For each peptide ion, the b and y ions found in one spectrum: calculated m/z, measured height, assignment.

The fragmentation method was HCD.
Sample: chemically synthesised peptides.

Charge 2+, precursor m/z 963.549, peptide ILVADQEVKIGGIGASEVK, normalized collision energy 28
147.113		15 [y1]
227.175		59 [b2]
246.181		25 [y2]
326.244		20 [b3]
462.256		20 [y4]
512.308		11 [b5]
590.314		32 [y6]
707.899		33 [y14(2+)]
760.420		10 [y8]
765.412		18 [y15(2+)]
769.409		25 [b7]
800.931		36 [y16(2+)]
817.441		93 [y9]
840.962		13 [b17(2+)]
850.465		100 [y17(2+)]
868.477		24 [b8]
890.496		8 [b18(2+)]
907.007		44 [y18(2+)]
930.525		70 [y10]
996.572		10 [b9]
1058.620		51 [y11]
1109.656		37 [b10]
1157.689		45 [y12]
1286.731		28 [y13]
1414.790		17 [y14]
1680.917		10 [b17]

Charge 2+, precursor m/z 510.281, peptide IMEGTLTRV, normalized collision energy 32
118.086		4 [y1]
245.132		16 [b2]
274.187		2 [y2]
374.174		2 [b3]
375.235		7 [y3]
453.739		1 [y8(2+)]
488.319		8 [y4]
589.367		7 [y5]
646.388		49 [y6]
775.431		100 [y7]
906.471		35 [y8]

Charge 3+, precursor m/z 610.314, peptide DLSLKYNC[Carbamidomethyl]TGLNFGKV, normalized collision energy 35
118.086		19 [y1]
229.118		100 [b2]
246.181		40 [y2]
303.203		57 [y3]
316.150		29 [b3]
429.234		5 [b4]
450.271		48 [y4]
564.314		55 [y5]
677.398		17 [y6]
700.853		29 [y12(2+)]
720.393		11 [b6]
734.420		74 [y7]
757.395		9 [y13(2+)]
800.911		35 [y14(2+)]
834.436		13 [b7]
835.467		33 [y8]
995.498		14 [y9]
1109.541		21 [y10]
1152.535		9 [b10]
1272.604		21 [y11]
1400.699		3 [y12]

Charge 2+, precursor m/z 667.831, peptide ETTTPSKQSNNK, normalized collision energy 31
147.113		9 [y1]
231.098		12 [b2]
261.156		8 [y2]
332.145		3 [b3]
375.199		3 [y3]
433.193		4 [b4]
451.738		35 [y8(2+)]
462.231		6 [y4]
502.262		13 [y9(2+)]
552.786		13 [y10(2+)]
590.289		6 [y5]
603.310		11 [y11(2+)]
805.416		6 [y7]
902.469		100 [y8]
1003.517		14 [y9]
1104.564		11 [y10]

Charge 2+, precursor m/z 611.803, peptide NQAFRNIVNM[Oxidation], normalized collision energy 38
166.053		100 [y1]
243.109		56 [b2]
280.096		87 [y2]
314.146		21 [b3]
366.183		9 [b6(2+)]
379.165		6 [y3]
422.725		3 [b7(2+)]
617.315		16 [b5]
731.358		55 [b6]
762.393		5 [y6]
844.442		40 [b7]
909.461		13 [y7]
943.511		33 [b8]
980.498		19 [y8]
1057.554		14 [b9]